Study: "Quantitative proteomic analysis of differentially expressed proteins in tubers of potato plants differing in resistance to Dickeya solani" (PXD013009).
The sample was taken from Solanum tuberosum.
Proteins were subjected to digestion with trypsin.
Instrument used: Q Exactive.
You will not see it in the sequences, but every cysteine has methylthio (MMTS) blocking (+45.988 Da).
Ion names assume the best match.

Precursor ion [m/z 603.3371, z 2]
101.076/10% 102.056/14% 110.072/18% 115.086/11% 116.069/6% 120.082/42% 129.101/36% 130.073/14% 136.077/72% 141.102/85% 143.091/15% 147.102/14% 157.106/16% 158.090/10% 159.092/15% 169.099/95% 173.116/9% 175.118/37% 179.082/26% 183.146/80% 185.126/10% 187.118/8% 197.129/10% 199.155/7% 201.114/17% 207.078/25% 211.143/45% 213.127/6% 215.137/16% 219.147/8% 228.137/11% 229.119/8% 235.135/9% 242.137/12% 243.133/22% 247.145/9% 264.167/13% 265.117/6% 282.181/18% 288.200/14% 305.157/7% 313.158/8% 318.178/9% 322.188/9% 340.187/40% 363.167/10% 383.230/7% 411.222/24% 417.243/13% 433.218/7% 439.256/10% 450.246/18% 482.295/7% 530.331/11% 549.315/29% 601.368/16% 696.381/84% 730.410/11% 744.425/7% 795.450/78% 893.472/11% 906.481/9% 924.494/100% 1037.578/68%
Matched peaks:
175.118,y1
322.188,y2
450.246,y3
549.315,y4
696.381,y5
795.450,y6
924.494,y7
1037.578,y8
169.099,b2
282.181,b3
411.222,b4
158.090,y1-NH3
305.157,y2-NH3
433.218,y3-NH3
906.481,y7-H2O
264.167,b3-H2O
141.102,a2
383.230,a4
211.143,internal-PL
215.137,internal-LE-CO
219.147,internal-VF-CO
229.119,internal-EV
243.133,internal-LE
247.145,internal-VF
340.187,internal-PLE
439.256,internal-PLEV
102.056,immonium E
120.082,immonium F
Shortlist:
* APLEVFVQFR [99%]
Mods: none
Precursor mass error: -0.7 ppm
Share of listed intensity explained: 61%
Cleavages seen: 8 of 9
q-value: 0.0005